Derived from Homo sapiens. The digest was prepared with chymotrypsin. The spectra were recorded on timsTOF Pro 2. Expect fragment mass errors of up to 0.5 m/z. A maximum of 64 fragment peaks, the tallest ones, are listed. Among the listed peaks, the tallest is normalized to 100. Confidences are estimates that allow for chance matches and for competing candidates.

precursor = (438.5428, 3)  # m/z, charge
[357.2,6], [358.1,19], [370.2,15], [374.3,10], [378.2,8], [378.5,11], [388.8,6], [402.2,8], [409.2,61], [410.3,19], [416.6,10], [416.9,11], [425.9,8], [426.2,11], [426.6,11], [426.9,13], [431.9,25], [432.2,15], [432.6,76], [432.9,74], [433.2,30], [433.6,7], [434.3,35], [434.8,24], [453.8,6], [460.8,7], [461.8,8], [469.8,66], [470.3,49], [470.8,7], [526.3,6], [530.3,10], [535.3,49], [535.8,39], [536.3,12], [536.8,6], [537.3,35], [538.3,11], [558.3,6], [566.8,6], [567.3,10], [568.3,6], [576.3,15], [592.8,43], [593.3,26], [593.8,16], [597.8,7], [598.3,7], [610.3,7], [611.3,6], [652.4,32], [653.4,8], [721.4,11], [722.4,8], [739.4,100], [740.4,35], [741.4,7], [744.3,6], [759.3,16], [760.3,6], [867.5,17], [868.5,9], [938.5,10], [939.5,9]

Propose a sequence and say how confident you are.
{"EDMAKSDKARY": "99%"}

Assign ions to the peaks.
b3-18 (358.1); y6^2+ (370.2); y3 (409.2); y3 13C (410.3); prec-18^3+ (432.6); y7^2+ (434.3); y8-18^2+ (460.8); y8^2+ (469.8); y9-18^2+ (526.3); y9^2+ (535.3); y4 (537.3); y4 13C (538.3); b10^2+ (566.8); y10^2+ (592.8); y5 (652.4); y5 13C (653.4); y6-18 (721.4); y6 (739.4); y6 13C (740.4); b7-18 (759.3); y7 (867.5); y7 13C (868.5); y8 (938.5)